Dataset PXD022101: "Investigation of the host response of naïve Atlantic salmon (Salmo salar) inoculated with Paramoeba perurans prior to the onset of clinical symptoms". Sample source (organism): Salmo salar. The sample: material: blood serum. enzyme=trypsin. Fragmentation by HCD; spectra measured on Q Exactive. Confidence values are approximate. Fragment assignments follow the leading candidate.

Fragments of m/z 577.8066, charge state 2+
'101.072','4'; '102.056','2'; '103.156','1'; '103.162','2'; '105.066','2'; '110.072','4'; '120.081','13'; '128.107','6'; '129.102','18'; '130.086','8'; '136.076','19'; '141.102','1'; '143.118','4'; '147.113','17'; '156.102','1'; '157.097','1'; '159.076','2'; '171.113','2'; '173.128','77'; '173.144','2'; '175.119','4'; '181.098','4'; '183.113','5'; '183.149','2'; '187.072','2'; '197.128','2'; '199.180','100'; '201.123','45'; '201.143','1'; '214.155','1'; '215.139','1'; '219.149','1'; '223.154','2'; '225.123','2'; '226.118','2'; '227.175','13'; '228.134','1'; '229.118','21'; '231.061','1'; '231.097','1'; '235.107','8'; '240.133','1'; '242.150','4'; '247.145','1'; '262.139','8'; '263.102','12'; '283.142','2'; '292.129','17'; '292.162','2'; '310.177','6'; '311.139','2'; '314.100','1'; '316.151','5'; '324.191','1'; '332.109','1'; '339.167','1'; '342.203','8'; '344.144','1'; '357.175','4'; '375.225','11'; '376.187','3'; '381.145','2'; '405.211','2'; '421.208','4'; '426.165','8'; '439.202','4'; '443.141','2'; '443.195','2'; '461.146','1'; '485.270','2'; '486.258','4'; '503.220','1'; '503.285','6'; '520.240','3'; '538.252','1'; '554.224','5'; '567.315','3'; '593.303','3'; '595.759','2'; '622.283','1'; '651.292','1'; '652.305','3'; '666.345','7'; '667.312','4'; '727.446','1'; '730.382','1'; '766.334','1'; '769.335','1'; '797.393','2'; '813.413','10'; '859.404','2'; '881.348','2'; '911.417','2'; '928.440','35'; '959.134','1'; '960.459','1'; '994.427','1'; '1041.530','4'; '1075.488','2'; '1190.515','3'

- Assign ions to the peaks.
  147.113 y1 +K, 262.139 y2 +D, 375.225 y3 +L, 503.285 y4 +Q, 666.345 y5 +Y, 813.413 y6 +F, 928.440 y7 +D, 1041.530 y8 +I, 227.175 b2 +LI, 342.203 b3 +D, 129.102 y1-H2O, 130.086 y1-NH3, 485.270 y4-H2O, 486.258 y4-NH3, 911.417 y7-NH3, 324.191 b3-H2O, 199.180 a2, 201.123 internal ID-CO, 214.155 internal QL-CO, 229.118 internal ID, 235.107 internal DF-CO, 242.150 internal QL, 263.102 internal DF, 283.142 internal FY-CO, 292.129 internal YQ, 311.139 internal FY, 357.175 internal QLD, 376.187 internal IDF, 405.211 internal YQL, 426.165 internal DFY, 520.240 internal YQLD, 554.224 internal DFYQ, 101.072 imm(Q), 120.081 imm(F), 136.076 imm(Y)

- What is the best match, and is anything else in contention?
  {"LIDFYQLDK": "secure, 99%"}

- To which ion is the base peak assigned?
  m/z 199.180 is assigned as a2, that is, the first 2 residues (LI), charge 1+, minus CO.

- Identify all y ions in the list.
  y1, y2, y3, y4, y5, y6, y7 and y8.

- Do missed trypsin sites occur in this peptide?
  No site was missed.